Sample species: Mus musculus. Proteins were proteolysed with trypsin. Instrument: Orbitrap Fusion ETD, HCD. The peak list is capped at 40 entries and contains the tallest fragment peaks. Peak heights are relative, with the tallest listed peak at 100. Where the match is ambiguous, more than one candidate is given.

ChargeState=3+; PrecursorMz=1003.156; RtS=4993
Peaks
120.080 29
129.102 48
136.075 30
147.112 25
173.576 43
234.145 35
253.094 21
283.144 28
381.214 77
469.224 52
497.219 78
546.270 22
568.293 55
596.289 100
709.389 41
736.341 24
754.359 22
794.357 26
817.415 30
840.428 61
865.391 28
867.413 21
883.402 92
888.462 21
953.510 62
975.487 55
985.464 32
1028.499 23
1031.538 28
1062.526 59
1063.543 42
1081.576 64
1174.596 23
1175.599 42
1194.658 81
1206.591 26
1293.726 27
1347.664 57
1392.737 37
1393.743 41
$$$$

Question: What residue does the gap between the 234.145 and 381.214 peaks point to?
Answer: Spacing 147.069 -> phenylalanine (F), residue mass 147.068.

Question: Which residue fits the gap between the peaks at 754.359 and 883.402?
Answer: A gap of 129.043 fits glutamate (E), residue mass 129.043.

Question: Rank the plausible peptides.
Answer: LMDHVGTEPSM[Oxidation]KEDQVIQLMNTIFSK
ID confidence: 0.99
Lower-ranked matches: none close

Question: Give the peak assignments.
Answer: 120.080 [F immonium], 129.102 [y1-H2O], 147.112 [y1], 234.145 [y2], 253.094 [internal DH], 381.214 [y3], 469.224 [a4], 497.219 [b4], 568.293 [a5], 596.289 [b5], 709.389 [y6], 736.341 [b13²⁺], 754.359 [b7], 840.428 [y7], 865.391 [b8-H2O], 883.402 [b8], 888.462 [y15-H2O²⁺], 953.510 [y8], 1081.576 [y9], 1174.596 [y21-CH4SO²⁺], 1194.658 [y10], 1206.591 [y21²⁺], 1293.726 [y11]

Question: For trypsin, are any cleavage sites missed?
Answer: No cut occurred after K12, so the count is 1.

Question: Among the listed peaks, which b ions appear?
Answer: b4, b5, b7, b8 and b13.

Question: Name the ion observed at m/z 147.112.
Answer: The peak at m/z 147.112 belongs to y1, i.e. the last residue (K), charge 1+.